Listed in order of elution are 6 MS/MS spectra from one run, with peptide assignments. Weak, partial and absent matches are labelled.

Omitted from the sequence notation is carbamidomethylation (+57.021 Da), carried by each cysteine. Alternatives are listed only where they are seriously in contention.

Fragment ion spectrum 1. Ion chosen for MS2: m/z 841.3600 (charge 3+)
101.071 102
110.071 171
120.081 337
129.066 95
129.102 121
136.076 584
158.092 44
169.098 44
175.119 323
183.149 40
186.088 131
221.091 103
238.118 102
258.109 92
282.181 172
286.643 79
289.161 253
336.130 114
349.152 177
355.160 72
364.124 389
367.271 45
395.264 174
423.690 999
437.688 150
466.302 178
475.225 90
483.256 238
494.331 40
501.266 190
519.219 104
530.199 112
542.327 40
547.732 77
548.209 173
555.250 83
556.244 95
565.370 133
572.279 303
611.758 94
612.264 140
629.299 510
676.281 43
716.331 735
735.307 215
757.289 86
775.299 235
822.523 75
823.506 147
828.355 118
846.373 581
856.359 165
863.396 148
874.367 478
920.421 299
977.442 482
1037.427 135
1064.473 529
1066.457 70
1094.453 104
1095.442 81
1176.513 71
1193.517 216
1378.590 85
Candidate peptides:
1. [+42.0106]-QDHPSSMGVYGQESGGFSGPGENR, probability 0.99
PTMs: acetylation on the N-terminus | Monoisotopic mass: 2521.0564 Da | Precursor error: +0.7 ppm | Explained intensity: 60% | Organism: Homo sapiens
Annotation: 423.690: y8-NH3++; 716.331: y7; 136.076: immonium Y; 846.373: y8-NH3; 1064.473: y11; 629.299: y6; 977.442: y10; 120.081: immonium F; 175.119: y1; 572.279: y5; 920.421: y9; 289.161: y2; 1193.517: y12; 349.152: internal-YGQ; 110.071: immonium H; 863.396: y8; 186.088: internal-GQ; 221.091: internal-YG; 238.118: y4++; 101.071: immonium Q; 258.109: a2; 475.225: y4; 1378.590: y14; 555.250: y5-NH3; 286.643: y5++; 158.092: y1-NH3

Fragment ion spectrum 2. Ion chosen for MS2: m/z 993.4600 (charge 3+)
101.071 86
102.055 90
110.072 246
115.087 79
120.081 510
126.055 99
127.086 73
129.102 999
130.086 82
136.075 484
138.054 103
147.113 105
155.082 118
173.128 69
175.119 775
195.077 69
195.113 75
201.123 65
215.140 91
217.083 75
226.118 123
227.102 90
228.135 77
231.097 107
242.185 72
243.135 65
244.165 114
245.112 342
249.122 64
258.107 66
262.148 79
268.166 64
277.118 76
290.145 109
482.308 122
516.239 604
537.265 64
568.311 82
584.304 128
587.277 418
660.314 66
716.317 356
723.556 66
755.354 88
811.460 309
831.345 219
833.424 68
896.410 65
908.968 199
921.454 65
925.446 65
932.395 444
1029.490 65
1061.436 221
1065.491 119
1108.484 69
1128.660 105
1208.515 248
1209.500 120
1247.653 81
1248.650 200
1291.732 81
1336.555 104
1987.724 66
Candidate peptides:
1. IKGSSPGIQDTLEAEDGAFETDEAPEDR with an M+1 precursor, probability 0.90
PTMs: none | Monoisotopic mass: 2976.3472 Da | Explained intensity: 50% | Organism: Homo sapiens
Annotation: 175.119: y1; 516.239: y4; 120.081: immonium F; 932.395: y8; 587.277: y5; 716.317: y6; 1208.515: y10; 1061.436: y9; 831.345: y7; 1065.491: b21-NH3++; 155.082: internal-PG; 290.145: y2; 231.097: internal-ET; 1336.555: y12; 215.140: internal-TL; 227.102: internal-PE; 102.055: immonium E; 101.071: immonium Q; 228.135: b5-H2O++; 277.118: internal-FE; 217.083: internal-DT; 127.086: internal-PG-CO; 242.185: b2; 243.135: internal-LE; 268.166: internal-PGI; 249.122: internal-FE-CO

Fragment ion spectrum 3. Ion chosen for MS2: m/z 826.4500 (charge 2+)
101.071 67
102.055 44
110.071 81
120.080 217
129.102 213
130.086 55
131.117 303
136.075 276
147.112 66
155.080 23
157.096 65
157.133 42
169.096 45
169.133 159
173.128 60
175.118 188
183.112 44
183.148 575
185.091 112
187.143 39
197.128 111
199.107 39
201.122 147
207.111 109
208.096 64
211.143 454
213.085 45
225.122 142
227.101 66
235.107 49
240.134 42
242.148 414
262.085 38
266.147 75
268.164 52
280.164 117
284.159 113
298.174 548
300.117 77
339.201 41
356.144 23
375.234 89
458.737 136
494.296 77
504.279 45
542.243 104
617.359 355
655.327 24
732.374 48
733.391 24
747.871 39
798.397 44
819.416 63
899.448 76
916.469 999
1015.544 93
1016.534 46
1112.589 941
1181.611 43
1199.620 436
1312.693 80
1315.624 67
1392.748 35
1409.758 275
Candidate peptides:
1. LQPLSPVPSDIEISR with an M+1 precursor, probability 0.90
PTMs: none | Monoisotopic mass: 1649.8988 Da | Explained intensity: 78% | Organism: Homo sapiens
Annotation: 916.469: y8; 1112.589: y10; 183.148: internal-PL-CO; 298.174: internal-PLS; 211.143: internal-PL; 1199.620: y11; 242.148: b2; 617.359: y5; 1409.758: y13; 175.118: y1; 169.133: internal-PV-CO; 201.122: internal-LS; 225.122: b2-NH3; 458.737: y8++; 280.164: internal-PLS-H2O; 284.159: internal-SPV; 185.091: internal-SP; 197.128: internal-PV; 542.243: internal-PSDIE; 1015.544: y9; 375.234: y3; 1312.693: y12; 494.296: internal-PLSPV; 300.117: internal-PSD; 899.448: y8-NH3; 266.147: internal-SPV-H2O; 101.071: immonium Q; 157.096: internal-SP-CO; 819.416: y7; 173.128: internal-LS-CO; 1016.534: b10-H2O; 504.279: y4; 183.112: internal-LS-H2O; 102.055: immonium E; 1181.611: y11-H2O; 339.201: b3; 655.327: internal-PSDIEI

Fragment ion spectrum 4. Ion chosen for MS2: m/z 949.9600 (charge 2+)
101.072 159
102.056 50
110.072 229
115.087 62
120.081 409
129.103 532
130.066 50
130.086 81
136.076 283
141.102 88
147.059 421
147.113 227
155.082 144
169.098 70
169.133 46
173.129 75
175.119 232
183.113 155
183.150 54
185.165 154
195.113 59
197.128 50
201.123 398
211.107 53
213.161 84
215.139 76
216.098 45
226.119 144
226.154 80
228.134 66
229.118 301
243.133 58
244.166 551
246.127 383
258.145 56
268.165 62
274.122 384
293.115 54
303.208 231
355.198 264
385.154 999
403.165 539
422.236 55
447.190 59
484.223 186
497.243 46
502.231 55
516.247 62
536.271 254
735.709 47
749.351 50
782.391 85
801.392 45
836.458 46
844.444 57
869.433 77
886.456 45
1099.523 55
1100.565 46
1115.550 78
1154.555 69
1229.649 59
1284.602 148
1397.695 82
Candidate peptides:
1. [+43.0058]-EVMVLNATESFVYEPK, probability 0.99
PTMs: carbamylation on the N-terminus | Monoisotopic mass: 1897.9132 Da | Precursor error: -4.1 ppm | Explained intensity: 52% | Organism: Homo sapiens
Annotation: 385.154: b3-H2O; 244.166: y2; 403.165: b3; 129.103: y1-H2O; 120.081: immonium F; 136.076: immonium Y; 355.198: y3-H2O; 536.271: y4; 147.113: y1; 484.223: b4-H2O; 185.165: internal-VL-CO; 1284.602: y11; 782.391: b7-H2O; 213.161: internal-VL; 1397.695: y12; 130.086: y1-NH3; 226.154: y2-H2O; 869.433: y7; 228.134: internal-LN; 502.231: b4; 1099.523: y9; 293.115: internal-YE; 102.056: immonium E

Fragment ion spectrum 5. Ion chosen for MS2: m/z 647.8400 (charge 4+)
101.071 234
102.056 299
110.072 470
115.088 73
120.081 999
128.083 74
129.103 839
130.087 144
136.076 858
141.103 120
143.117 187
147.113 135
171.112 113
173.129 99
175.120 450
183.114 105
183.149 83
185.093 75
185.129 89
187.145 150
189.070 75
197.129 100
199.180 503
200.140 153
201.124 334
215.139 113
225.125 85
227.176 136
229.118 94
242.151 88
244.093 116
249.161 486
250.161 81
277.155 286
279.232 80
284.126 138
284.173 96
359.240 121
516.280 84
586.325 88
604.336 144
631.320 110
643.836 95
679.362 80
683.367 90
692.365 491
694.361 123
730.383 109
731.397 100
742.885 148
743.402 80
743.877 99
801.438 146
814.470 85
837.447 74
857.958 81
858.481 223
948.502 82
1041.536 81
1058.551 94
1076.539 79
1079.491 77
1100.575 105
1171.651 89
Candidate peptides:
1. LYIGNLNESVTPADLEKVFAEHK with an M+1 precursor, probability 0.70
2. LYIGNLN[+0.9840]ESVTPADLEKVFAEHK, probability 0.10
3. LYIGN[+0.9840]LNESVTPADLEKVFAEHK, probability 0.10
Organism: Homo sapiens
Annotation for the first candidate: 120.081: immonium F; 136.076: immonium Y; 129.103: y1-H2O; 692.365: y12++; 249.161: a2; 110.072: immonium H; 201.124: internal-VT; 102.056: immonium E; 277.155: b2; 858.481: y7; 143.117: internal-IG-CO; 742.885: y13++; 130.087: y1-NH3; 284.126: internal-PAD; 147.113: y1; 244.093: internal-NE; 171.112: internal-IG; 631.320: y5; 730.383: y6; 183.114: internal-VT-H2O; 173.129: internal-VT-CO; 284.173: y2; 643.836: y11++; 229.118: internal-DL; 683.367: y12-H2O++

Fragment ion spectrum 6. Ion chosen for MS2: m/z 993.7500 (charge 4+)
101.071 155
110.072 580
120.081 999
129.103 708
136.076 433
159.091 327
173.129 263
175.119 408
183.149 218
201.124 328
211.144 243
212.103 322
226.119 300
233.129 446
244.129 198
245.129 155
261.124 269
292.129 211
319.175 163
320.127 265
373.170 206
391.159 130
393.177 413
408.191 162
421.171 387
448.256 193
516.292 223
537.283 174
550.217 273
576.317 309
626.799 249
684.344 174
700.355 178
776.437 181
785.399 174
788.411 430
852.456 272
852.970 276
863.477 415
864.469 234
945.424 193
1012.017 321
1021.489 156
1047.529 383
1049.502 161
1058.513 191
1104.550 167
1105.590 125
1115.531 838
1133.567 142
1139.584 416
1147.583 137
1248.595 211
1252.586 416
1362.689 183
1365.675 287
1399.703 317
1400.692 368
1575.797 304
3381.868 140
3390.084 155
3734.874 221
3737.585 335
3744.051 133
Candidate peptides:
1. LSGDWNPLHIDPNFASLAGFDKPILHGLCTFGFSAR with an M+1 precursor, probability 0.75
2. LSGDWNPLHIDPN[+0.9840]FASLAGFDKPILHGLCTFGFSAR, probability 0.10
The extra dalton could be deamidation or an isotope peak.
Organism: Homo sapiens
Annotation for the first candidate: 120.081: immonium F; 1115.531: y10; 110.072: immonium H; 788.411: y14++; 1252.586: y11; 175.119: y1; 1047.529: y19++; 201.124: b2; 159.091: immonium W; 212.103: internal-NP; 1012.017: y18++; 576.317: internal-PLHID; 1575.797: y14; 1365.675: y12; 852.456: y15++; 320.127: internal-GFD; 173.129: a2; 626.799: y11++; 211.144: internal-PL; 183.149: internal-PL-CO; 292.129: internal-GFS; 1248.595: b11; 373.170: b4; 244.129: internal-DK; 945.424: y8; 1058.513: y9; 684.344: y6; 537.283: y5; 785.399: y7; 1133.567: b10; 1147.583: y21++; 391.159: internal-AGFD

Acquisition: Species of origin: Homo sapiens. Sample details: strain: HUVEC (primary human umbilical vein endothelial cells); material: endothelial cells; treatment: interleukin 1-beta; extract: nuclear protein fraction; method: label-free DDA, Q Exactive. The peptides come from proteins digested with trypsin. Ion dissociation was performed by HCD.